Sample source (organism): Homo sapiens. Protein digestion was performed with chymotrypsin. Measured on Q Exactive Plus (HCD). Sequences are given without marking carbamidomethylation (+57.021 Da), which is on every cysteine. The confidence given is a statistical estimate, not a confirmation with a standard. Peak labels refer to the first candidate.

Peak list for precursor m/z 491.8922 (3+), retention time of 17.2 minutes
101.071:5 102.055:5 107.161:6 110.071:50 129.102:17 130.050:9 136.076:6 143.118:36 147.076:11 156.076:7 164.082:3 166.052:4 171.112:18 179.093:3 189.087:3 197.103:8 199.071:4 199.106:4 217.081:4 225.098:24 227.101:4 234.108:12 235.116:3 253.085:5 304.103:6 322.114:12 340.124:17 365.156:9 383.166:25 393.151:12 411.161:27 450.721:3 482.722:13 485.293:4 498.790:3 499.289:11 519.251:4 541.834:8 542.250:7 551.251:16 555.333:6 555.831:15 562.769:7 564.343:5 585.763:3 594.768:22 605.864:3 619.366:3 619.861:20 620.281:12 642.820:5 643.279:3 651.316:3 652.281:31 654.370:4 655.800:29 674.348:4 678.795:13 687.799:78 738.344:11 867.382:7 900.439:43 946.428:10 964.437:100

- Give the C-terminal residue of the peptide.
  Methionine, symbol M.

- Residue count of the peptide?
  A total of 13 residues.

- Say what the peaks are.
  y1 +M[+15.9949]: 166.052
y2 +S: 253.085
y5 +ERI: 651.316
y6 +S: 738.344
y7 +E: 867.382
y8 +P: 964.437
y8(2+): 482.722
y9(2+) +H: 551.251
y10(2+) +S: 594.768
y11(2+) +D: 652.281
y12(2+) +A: 687.799
b2 +VA: 171.112
y2-64: 189.087
y6-64: 674.348
y8-64: 900.439
y8-18: 946.428
y8-64(2+): 450.721
y9-64(2+): 519.251
y9-18(2+): 542.250
y10-64(2+): 562.769
y10-18(2+): 585.763
y11-64(2+): 620.281
y11-18(2+): 643.279
y12-64(2+): 655.800
y12-18(2+): 678.795
a2: 143.118
internal SH-28: 197.103
internal ES-18: 199.071
internal PE-28: 199.106
internal ES: 217.081
internal SH: 225.098
internal PE: 227.101
internal HP: 235.116
internal DSH-18: 322.114
internal DSH: 340.124
internal ADSH: 411.161
immonium E: 102.055
immonium H: 110.071

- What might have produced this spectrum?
  * VADSHPESERISM[+15.9949] (prob. 0.99)

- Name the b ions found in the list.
  b2.

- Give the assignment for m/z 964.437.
  Peak at m/z 964.437, assigned y8: the last 8 residues (PESERISM), charge 1+.